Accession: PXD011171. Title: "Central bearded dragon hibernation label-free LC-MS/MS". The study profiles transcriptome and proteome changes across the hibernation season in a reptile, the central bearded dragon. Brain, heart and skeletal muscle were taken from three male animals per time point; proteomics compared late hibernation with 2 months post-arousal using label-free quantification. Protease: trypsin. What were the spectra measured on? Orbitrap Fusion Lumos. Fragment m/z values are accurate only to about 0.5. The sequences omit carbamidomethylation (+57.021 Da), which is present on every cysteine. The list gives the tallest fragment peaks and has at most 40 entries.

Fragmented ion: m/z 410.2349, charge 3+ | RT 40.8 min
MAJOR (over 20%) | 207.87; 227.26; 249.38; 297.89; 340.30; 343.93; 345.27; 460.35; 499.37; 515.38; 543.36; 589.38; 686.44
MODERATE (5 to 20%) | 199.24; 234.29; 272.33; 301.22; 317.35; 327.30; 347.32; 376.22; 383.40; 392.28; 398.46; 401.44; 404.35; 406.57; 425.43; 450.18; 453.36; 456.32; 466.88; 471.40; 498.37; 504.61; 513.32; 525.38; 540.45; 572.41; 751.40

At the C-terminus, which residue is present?
Residue: lysine (K).

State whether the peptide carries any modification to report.
No modifications to list.

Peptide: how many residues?
11 residues long.

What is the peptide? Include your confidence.
RSTPTPELLSK (prob. 99%)

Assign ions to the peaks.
{"234.29": "y2", "347.32": "y3", "460.35": "y4", "589.38": "y5", "686.44": "y6", "343.93": "y6++", "345.27": "b3", "543.36": "b5", "272.33": "b5++", "498.37": "b9++", "572.41": "y5-NH3", "525.38": "b5-H2O", "751.40": "b7-H2O", "376.22": "b7-H2O++", "317.35": "a3", "404.35": "parent-H2O+++"}

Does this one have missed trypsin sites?
The number of missed sites is 1: after R1.

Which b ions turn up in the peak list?
b3, b5 and b9.

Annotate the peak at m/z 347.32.
You are looking at y3 at m/z 347.32, which corresponds to the last 3 residues (LSK), charge 1+.

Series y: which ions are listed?
y2, y3, y4, y5 and y6.